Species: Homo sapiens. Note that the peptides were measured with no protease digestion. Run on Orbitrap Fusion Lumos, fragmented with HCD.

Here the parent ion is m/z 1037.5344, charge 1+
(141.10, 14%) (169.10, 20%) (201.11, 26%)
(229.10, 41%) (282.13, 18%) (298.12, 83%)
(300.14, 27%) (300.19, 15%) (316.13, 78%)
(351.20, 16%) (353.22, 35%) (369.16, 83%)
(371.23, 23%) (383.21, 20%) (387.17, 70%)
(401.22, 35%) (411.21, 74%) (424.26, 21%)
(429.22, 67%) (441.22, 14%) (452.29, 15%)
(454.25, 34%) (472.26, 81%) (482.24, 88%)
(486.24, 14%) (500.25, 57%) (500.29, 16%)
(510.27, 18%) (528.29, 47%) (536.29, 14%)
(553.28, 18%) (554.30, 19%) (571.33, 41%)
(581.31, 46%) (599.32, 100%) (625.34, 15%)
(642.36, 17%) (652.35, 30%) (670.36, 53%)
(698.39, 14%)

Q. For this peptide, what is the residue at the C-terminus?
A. Y (tyrosine).

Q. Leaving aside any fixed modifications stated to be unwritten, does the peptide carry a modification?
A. Negative.

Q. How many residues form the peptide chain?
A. 10 residues in total.

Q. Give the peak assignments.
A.
ion	m/z
b2 +AP	169.10
b3 +M	300.14
b4 +S	387.17
b5 +I	500.25
b6 +V	599.32
b7 +A	670.36
b5-H2O	482.24
b6-H2O	581.31
b7-H2O	652.35
a2	141.10
a5	472.26
a6	571.33
a7	642.36
int. PMS-H2O	298.12
int. SIV	300.19
int. PMS	316.13
int. SIVA	371.23
int. PMSI	429.22
int. PMSIV	528.29

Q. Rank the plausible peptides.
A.
#1 APMSIVAVSY (confidence 99%)